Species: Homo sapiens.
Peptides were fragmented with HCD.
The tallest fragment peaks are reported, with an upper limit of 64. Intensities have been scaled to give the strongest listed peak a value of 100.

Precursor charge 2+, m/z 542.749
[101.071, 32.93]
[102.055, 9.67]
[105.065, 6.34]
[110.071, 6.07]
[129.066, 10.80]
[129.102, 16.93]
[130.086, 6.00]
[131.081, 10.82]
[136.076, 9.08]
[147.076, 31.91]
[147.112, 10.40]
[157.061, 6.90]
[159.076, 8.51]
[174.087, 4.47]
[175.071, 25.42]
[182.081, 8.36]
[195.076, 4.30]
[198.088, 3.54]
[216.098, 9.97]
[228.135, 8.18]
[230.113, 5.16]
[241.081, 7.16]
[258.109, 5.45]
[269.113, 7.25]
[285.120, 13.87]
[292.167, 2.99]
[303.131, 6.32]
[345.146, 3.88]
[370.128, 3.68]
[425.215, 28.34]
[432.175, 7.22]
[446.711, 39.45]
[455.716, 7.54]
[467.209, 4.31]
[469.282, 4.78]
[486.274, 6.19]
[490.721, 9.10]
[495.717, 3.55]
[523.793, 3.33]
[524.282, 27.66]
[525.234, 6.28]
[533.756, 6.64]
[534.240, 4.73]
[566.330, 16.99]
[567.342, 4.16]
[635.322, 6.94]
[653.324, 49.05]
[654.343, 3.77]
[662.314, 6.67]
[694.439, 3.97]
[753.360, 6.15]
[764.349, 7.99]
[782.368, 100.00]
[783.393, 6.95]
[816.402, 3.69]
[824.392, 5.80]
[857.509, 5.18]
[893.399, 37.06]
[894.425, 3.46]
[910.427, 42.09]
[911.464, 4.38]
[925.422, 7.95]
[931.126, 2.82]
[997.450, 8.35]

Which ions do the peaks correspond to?
  182.08 y1 +Y
  269.11 y2 +S
  425.22 y3 +R
  524.28 y4 +V
  653.32 y5 +E
  782.37 y6 +E
  910.43 y7 +Q
  455.72 y7++
  997.45 y8 +S
  175.07 b2 +SS
  303.13 b3 +Q
  432.18 b4 +E
  764.35 y6-H2O
  893.40 y7-NH3
  446.71 y7-H2O++
  490.72 y8-NH3++
  157.06 b2-H2O
  285.12 b3-H2O
  147.08 a2
  534.24 prec-NH3++
  198.09 int(SQ-H2O)
  216.10 int(SQ)
  230.11 int(QE-CO)
  258.11 int(QE)
  101.07 Q immonium
  102.06 E immonium
  136.08 Y immonium

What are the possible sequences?
1. SSQEEVRSY - firm, 99%

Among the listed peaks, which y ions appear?
y1, y2, y3, y4, y5, y6, y7 and y8.

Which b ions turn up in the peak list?
b2, b3 and b4.